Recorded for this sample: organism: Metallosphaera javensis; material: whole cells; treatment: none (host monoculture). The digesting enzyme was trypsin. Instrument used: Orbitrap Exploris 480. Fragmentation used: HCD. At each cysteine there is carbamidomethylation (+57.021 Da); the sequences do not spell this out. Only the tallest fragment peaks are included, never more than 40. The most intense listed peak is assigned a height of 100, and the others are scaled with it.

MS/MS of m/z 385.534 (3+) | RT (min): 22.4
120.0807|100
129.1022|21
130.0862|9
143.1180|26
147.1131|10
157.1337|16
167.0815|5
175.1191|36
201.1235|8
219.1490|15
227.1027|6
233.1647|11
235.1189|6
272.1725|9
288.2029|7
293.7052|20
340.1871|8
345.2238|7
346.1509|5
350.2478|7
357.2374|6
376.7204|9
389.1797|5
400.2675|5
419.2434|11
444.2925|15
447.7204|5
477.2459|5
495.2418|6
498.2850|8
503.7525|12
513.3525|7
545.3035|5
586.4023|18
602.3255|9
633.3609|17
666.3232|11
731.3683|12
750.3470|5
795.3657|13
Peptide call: LFVESEM(+15.99)KR
Posterior probability: 0.99
Modified residues: oxidation on M7
Theoretical neutral mass: 1153.5801 Da
Cleavages seen: 4 of 8
Neutral mass: 1153.580 Da
Order not shown by the fragments: L1-F2, S5-K8
Peak assignments: 175.1191 (y1), 666.3232 (y5), 795.3657 (y6), 447.7204 (y7++), 602.3255 (y5-CH4SO), 731.3683 (y6-CH4SO), 389.1797 (y6-H2O++), 233.1647 (a2), 120.0807 (F immonium)